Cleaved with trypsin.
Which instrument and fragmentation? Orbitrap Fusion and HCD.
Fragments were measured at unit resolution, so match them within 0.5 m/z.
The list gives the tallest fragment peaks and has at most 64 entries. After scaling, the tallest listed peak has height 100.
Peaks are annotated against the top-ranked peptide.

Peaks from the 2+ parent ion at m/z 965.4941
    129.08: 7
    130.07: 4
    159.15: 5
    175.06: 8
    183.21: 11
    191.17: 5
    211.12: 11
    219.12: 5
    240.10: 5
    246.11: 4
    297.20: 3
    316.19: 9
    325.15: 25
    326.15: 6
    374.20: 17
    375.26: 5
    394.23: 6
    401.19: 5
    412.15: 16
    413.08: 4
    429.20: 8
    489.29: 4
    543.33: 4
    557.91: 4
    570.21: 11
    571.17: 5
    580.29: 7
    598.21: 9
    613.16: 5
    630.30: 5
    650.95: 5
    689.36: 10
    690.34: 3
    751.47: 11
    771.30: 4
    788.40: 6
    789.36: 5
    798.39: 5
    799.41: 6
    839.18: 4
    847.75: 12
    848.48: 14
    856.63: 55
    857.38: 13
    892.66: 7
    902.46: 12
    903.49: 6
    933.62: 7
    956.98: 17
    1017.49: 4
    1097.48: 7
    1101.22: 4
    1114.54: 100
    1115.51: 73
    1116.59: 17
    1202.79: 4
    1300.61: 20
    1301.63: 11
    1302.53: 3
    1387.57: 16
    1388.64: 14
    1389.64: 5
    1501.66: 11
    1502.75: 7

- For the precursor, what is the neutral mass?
  Subtract 1.00728 from the m/z and multiply the result by 2: 1928.974 Da.

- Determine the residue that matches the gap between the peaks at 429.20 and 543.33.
  Delta = 114.13; match: asparagine (N) (residue mass 114.04).

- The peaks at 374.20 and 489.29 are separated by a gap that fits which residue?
  The gap is 115.09, which matches aspartate (D), residue mass 115.03.

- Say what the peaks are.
  imm(W) (159.15) | y1 (175.06) | a2 (191.17) | b2 (219.12) | y2 (246.11) | b3 (316.19) | y3 (374.20) | y3 isotope (375.26) | a4 (401.19) | b4-NH3 (412.15) | b4-NH3 isotope (413.08) | b4 (429.20) | y4 (489.29) | b5 (543.33) | y10 2+ (557.91) | b6-NH3 (613.16) | b6 (630.30) | y11 2+ (650.95) | y6 (689.36) | y6 isotope (690.34) | y13 2+ (751.47) | y7-NH3 (771.30) | b7-H2O (798.39) | b7-NH3 (799.41) | y15 2+ (856.63) | y8 (902.46) | y8 isotope (903.49) | y9 (1017.49) | y10-NH3 (1097.48) | y10 (1114.54) | y10 isotope (1115.51) | y11 (1300.61) | y11 isotope (1301.63) | y12 (1387.57) | y12 isotope (1388.64) | y13 (1501.66) | y13 isotope (1502.75)

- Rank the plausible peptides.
  1) FAPLNSWPDNVSLDKAR, probability 0.99

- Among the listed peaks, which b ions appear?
  b2, b3, b4, b5 and b6.

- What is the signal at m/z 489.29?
  The m/z 489.29 peak is y4, meaning the last 4 residues (DKAR), charge 1+.

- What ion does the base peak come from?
  That's y10 at m/z 1114.54, in other words the last 10 residues (PDNVSLDKAR), charge 1+.